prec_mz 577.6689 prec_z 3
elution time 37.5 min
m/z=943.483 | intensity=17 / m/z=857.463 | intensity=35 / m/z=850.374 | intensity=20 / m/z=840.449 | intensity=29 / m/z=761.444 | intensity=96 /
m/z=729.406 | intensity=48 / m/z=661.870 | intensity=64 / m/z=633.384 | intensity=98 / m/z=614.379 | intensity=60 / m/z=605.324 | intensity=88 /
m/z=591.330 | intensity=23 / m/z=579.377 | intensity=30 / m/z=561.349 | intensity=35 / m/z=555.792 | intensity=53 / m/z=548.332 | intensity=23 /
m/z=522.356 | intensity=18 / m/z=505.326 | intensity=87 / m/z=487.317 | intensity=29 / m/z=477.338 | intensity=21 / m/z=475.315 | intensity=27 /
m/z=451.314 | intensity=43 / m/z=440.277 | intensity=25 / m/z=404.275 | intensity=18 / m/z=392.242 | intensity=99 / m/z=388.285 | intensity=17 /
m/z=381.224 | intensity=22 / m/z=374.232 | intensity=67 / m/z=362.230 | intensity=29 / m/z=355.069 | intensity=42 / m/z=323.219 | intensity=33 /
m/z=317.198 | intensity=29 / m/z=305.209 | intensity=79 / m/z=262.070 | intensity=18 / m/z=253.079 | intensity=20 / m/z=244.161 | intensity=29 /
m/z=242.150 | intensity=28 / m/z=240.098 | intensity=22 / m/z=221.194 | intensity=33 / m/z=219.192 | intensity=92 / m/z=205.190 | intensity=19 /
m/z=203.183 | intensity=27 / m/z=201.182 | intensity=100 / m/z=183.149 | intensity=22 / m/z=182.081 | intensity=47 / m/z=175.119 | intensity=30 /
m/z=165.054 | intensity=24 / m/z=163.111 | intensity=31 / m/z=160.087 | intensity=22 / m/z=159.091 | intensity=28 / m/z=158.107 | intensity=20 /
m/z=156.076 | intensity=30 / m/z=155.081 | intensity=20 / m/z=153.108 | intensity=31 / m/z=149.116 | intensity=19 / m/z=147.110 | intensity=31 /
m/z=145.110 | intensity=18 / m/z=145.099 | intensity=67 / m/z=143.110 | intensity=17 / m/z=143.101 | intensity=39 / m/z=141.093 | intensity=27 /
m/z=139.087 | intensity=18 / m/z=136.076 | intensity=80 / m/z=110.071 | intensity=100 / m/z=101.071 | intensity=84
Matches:
#1 [+304.2054]-SLQQLQDK[+304.2054]Y (99%)
Modified residues: an iTRAQ 8-plex tag on the N-terminus and an iTRAQ 8-plex tag on K8 | Elemental formula: C63[13C]14H127N19[15N]2O23 | Calculated mass: 1729.9824 Da | Precursor mass error: +1.4 ppm | Matched intensity: 38% | Bonds covered: 8 of 8 | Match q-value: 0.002 | Order not shown by the fragments: none
Ions assigned: 101.071 = Imm-Q, 136.076 = Imm-Y, 182.081 = y1, 305.209 = cleaved tag, 392.242 = b1, 487.317 = b2-18, 505.326 = b2, 605.324 = y7-17^2, 614.379 = y2, 633.384 = b3, 661.870 = y8-17^2, 729.406 = y3, 761.444 = b4, 857.463 = y4

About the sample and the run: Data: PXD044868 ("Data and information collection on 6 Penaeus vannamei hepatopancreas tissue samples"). Sample: Penaeus vannamei. Conditions of this sample: material: hepatopancreas; treatment: white spot syndrome virus infection; time: 12 h post infection. Proteolysis was carried out with trypsin. The data come from Q Exactive HF.